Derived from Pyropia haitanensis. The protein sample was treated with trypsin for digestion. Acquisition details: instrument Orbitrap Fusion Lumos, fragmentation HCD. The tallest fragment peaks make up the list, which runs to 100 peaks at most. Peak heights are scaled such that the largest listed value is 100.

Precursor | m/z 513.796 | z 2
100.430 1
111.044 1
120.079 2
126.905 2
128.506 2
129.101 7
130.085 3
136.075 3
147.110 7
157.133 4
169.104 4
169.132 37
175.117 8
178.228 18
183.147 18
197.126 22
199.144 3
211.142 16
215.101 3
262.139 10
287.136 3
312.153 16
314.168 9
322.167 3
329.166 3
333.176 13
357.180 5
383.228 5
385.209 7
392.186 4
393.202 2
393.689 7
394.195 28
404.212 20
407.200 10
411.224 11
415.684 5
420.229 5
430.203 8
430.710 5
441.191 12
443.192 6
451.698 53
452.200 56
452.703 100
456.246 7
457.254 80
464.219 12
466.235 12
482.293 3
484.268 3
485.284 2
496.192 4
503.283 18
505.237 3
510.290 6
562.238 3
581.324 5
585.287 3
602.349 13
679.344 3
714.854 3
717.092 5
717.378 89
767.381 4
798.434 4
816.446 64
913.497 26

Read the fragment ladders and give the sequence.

The precursor's neutral mass is 1025.577 Da, given m/z 513.796 and charge 2+.

The y ions, taken from the C-terminus, build up from water plus a proton (19.018):
y1 147.110: +128.092 = K
y2 262.139: +115.029 = D
y3 333.176: +71.037 = A
y4 404.212: +71.036 = A
y5 503.283: +99.071 = V
y6 602.349: +99.066 = V
y7 717.378: +115.029 = D
y8 816.446: +99.068 = V
y9 913.497: +97.051 = P
Last y ion to MH+: 113.09 = L/I

The peptide matched here is LPVDVVAADK; its mass is calculated as 1025.576 Da. These steps cannot tell L from I.

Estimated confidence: 0.99
Annotated peaks: y1-H2O+ = 129.101, y1-NH3+ = 130.085, y1+ = 147.110, internal PV-CO = 169.132, a2+ = 183.147, internal PV = 197.126, internal VV = 199.144, b2+ = 211.142, internal VD = 215.101, y2+ = 262.139, internal PVD = 312.153, internal VDV = 314.168, y3+ = 333.176, internal DVVA = 385.209, y4+ = 404.212, internal PVDV = 411.224, y9++ = 457.254, y5+ = 503.283, internal PVDVV = 510.290, internal PVDVVA = 581.324, y6+ = 602.349, y7+ = 717.378, y8-H2O+ = 798.434, y8+ = 816.446, y9+ = 913.497